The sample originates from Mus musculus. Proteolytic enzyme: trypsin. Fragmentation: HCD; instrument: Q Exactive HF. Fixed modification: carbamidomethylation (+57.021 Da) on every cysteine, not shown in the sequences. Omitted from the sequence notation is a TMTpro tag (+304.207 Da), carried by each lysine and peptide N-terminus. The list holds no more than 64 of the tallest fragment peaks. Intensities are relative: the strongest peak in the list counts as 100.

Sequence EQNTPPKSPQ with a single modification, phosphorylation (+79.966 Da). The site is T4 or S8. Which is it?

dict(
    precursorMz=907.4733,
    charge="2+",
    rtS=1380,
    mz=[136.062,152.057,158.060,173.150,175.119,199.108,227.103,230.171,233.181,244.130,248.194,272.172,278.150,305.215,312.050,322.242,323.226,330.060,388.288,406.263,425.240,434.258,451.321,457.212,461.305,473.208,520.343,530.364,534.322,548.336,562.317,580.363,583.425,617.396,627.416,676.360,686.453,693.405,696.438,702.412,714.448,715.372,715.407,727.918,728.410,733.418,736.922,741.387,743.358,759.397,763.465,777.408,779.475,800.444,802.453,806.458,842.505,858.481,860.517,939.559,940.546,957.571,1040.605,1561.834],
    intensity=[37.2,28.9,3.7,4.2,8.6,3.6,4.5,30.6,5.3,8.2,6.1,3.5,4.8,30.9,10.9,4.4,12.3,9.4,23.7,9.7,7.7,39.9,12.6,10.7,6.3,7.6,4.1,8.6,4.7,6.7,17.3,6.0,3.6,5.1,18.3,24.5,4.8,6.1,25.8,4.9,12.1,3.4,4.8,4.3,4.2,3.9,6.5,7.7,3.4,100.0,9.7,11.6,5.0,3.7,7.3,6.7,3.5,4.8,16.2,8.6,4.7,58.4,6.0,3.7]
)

The site is T4: EQNT[Phospho]PPKSPQ. For y4 at 763.465, y5 at 860.517 and y6 at 957.571, T4 gives a match and placement on S8 gives none.

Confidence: confident
Interpreted peaks: y2-NH3 (227.103); y2 (244.130); cleaved tag (305.215); a1 (406.263); b1 (434.258); internal-KS (520.343); internal-PK (530.364); a2 (534.322); b2 (562.317); internal-PKS (617.396); internal-PPK (627.416); b3 (676.360); b7-H3PO4++ (693.405); internal-PPKS (714.448); b8-H3PO4++ (736.922); b4-H3PO4 (759.397); y4 (763.465); y5-H2O (842.505); p-H3PO4++ (858.481); y5 (860.517); y6-H2O (939.559); y6-NH3 (940.546); y6 (957.571); y7-H3PO4 (1040.605)